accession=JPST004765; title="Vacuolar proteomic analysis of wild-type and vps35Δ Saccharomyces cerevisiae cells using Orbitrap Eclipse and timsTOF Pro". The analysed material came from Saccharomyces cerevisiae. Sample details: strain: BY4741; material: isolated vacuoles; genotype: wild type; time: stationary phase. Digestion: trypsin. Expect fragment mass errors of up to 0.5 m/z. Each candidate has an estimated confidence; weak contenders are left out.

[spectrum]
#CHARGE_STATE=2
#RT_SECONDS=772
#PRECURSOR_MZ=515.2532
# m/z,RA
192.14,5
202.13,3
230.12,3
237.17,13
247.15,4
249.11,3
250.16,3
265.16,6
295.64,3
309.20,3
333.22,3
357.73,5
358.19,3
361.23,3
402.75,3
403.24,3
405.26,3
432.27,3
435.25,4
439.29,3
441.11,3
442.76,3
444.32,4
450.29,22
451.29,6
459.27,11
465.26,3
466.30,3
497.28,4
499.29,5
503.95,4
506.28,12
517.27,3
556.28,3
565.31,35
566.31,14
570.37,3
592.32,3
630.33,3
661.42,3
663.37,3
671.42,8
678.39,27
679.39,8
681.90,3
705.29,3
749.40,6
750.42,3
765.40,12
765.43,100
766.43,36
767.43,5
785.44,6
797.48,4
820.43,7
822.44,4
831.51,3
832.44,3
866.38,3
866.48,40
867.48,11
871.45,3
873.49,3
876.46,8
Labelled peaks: 450.29 = y(3), 565.31 = y(4), 678.39 = y(5), 765.43 = y(6), 866.48 = y(7), 265.16 = b(2), 465.26 = b(4), 432.27 = y(3)-H2O, 247.15 = b(2)-H2O, 237.17 = a(2), 506.28 = precursor-H2O++, 451.29 = y(3) 13C, 566.31 = y(4) 13C, 679.39 = y(5) 13C, 766.43 = y(6) 13C, 867.48 = y(7) 13C
Best match: YTSIDQFR
Conf.: high, 99%
Mods: none; Calculated monoisotopic mass: 1028.4927 Da; Intensity explained: 64%; Bond coverage: 5 of 7; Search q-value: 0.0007; Protein: Dihydroorotate dehydrogenase (fumarate) (URA1, P28272); Species: Saccharomyces cerevisiae; Termini: one end was not made by the enzyme